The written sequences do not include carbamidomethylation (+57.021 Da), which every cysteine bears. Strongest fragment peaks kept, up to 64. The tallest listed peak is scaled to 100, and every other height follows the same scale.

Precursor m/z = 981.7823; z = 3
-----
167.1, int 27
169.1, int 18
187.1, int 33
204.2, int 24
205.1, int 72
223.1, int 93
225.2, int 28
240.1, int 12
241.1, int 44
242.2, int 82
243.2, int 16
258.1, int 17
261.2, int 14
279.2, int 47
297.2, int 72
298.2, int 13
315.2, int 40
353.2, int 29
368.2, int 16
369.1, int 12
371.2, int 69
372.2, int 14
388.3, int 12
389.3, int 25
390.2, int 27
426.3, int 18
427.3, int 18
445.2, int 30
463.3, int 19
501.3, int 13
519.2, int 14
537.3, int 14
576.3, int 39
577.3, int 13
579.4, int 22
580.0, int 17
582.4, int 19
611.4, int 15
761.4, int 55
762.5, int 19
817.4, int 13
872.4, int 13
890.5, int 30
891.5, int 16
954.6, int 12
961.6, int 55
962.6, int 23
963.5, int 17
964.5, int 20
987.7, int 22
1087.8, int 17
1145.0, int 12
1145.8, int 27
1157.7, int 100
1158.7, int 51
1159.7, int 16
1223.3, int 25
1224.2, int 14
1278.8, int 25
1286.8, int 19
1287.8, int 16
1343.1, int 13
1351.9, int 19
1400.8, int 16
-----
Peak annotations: 204.2 (y2+ +GK) | 167.1 (y3++ +E) | 390.2 (y4+ +G) | 519.2 (y5+ +E) | 576.3 (y6+ +G) | 761.4 (y8+ +GK) | 890.5 (y9+ +E) | 961.6 (y10+ +A) | 1157.7 (y12+ +PV) | 579.4 (y12++) | 1286.8 (y13+ +E) | 1400.8 (y14+ +N) | 987.7 (y19++) | 1087.8 (y21++ +AE) | 1145.0 (y22++ +D) | 1223.3 (y24++ +GV) | 1351.9 (y26++ +EQ) | 242.2 (b2+ +LQ) | 371.2 (b3+ +E) | 315.2 (y3-H2O+) | 501.3 (y5-H2O+) | 872.4 (y9-H2O+) | 225.2 (b2-NH3+) | 353.2 (b3-H2O+) | 577.3 (y6+ isotope) | 762.5 (y8+ isotope) | 891.5 (y9+ isotope) | 962.6 (y10+ isotope) | 1158.7 (y12+ isotope) | 1287.8 (y13+ isotope)
Call: LQEQGVDAESQNDENEPVAEGKGEGEGK
P(correct): 99%
Molecular formula: C118H187N35O53
Precursor error: +8.1 ppm
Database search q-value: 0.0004
Order not fixed by the main ion series: L1-Q2, G5-V6, A8-E9, S10-E14, P17-V18, G21-K22, G27-K28

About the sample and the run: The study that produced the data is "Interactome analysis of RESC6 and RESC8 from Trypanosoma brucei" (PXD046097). The sample originates from Trypanosoma brucei. The study asks how the organizer protein RESC14 shapes protein interactions within the RNA editing substrate binding complex in Trypanosoma brucei mitochondria. RESC6 and RESC8 were TurboID-tagged in a RESC14 RNAi background, biotinylated mitochondrial proteins were pulled down with streptavidin, and the parental 29-13 cells served as the negative control. Sample details: strain: procyclic form 29-13; material: mitochondrial extract; extract: streptavidin pulldown of biotinylated proteins; genotype: parental (no TurboID). Enzyme used for proteolysis: trypsin. The fragmentation method was HCD, and the measurements were made on Orbitrap Fusion Lumos. Expect fragment mass errors of up to 0.5 m/z.